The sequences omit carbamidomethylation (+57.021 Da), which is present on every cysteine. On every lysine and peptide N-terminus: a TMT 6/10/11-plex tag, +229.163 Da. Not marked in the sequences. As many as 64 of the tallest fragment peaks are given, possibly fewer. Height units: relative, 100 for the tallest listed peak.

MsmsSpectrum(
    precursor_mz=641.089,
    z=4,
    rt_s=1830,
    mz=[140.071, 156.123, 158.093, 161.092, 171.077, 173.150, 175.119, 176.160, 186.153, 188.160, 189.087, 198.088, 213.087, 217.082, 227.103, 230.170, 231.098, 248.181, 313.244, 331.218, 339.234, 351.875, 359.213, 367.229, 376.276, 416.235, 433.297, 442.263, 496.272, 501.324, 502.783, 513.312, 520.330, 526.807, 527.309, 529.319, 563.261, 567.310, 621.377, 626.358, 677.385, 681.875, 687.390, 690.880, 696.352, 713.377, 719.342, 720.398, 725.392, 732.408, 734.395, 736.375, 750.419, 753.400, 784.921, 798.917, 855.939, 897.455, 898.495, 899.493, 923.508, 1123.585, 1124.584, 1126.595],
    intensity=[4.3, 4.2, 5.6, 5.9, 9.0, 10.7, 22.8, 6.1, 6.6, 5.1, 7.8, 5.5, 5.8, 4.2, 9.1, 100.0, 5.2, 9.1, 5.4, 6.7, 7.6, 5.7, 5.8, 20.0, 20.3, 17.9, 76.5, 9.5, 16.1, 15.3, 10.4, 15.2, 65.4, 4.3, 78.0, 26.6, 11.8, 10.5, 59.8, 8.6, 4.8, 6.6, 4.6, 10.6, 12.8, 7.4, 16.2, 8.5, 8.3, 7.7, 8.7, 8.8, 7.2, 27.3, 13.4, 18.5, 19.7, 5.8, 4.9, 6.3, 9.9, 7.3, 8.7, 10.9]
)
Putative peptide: HEAEKPETSENTETSGK, very high
Chemical formula: C99[13C]12H180N25[15N]3O40
Explained intensity: 64%
Taxon: Mus musculus
Observed mass: 2560.327 Da
Labelled peaks: 376.276 is y1, 433.297 is y2, 520.330 is y3, 621.377 is y4, 750.419 is y5, 367.229 is b1, 496.272 is b2, 567.310 is b3, 696.352 is b4, 527.309 is b5++, 351.875 is b5+++, 690.880 is b8++, 734.395 is b9++, 798.917 is b10++, 855.939 is b11++, 732.408 is y5-H2O, 681.875 is b8-H2O++, 725.392 is b9-H2O++, 897.455 is b12-H2O++, 339.234 is a1, 161.092 is internal-TS-CO, 171.077 is internal-TS-H2O, 189.087 is internal-TS, 213.087 is internal-ET-H2O, 217.082 is internal-SE, 227.103 is internal-PE, 231.098 is internal-ET, 687.390 is internal-EAEK, 230.170 is intact tag

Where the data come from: This one is from Mus musculus. Sample details: material: liver. Digestion was done with trypsin. Spectra were acquired on Q Exactive HF.